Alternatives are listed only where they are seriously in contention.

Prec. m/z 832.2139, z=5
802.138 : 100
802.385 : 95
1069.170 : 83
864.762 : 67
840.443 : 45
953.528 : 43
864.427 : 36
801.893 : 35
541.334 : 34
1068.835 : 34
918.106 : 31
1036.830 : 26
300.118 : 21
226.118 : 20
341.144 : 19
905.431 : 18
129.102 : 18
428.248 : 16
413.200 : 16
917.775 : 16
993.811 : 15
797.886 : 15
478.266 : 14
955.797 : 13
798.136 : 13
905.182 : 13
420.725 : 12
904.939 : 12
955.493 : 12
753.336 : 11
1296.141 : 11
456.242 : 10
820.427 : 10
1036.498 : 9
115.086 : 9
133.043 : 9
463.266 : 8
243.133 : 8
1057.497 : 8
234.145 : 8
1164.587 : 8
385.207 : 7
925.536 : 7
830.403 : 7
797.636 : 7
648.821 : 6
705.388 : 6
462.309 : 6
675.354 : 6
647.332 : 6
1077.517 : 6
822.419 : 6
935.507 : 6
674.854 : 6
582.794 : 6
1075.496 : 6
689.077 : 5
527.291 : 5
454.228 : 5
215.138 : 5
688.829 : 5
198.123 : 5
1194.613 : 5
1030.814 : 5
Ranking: {"IKDALPSDLPQDLC[Carbamidomethyl]PLYRPGEWEDLASEKDINPFSK": 0.90}
Molecular formula: C186H286N46O60S | Calculated mass: 4156.0463 Da | Error: -3.2 ppm | Precursor neutral mass: 4156.033 Da
Peak annotations: y1-H2O = 129.102; imm. C(cam) = 133.043; y2 = 234.145; internal-PSD = 300.118; internal-PQD = 341.144; internal-LPSD = 413.200; b8^2+ = 420.725; b4 = 428.248; internal-DLPQ = 454.228; y4 = 478.266; b5 = 541.334; y10^2+ = 582.794; b12^2+ = 647.332; y12^2+ = 674.854; y12^2+ iso1 = 675.354; y6 = 705.388; y7 = 820.427; b8 = 840.443; y22^3+ = 864.427; y22^3+ iso1 = 864.762; y23^3+ = 917.775; y23^3+ iso1 = 918.106; a9 = 925.536; b9-H2O = 935.507; b9 = 953.528; y25^3+ = 993.811; y26^3+ = 1036.498; y26^3+ iso1 = 1036.830; y27^3+ = 1068.835; y27^3+ iso1 = 1069.170; y10 = 1164.587; y22^2+ = 1296.141

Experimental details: Sample organism: Homo sapiens. The sample was digested using trypsin. Frag. method: HCD.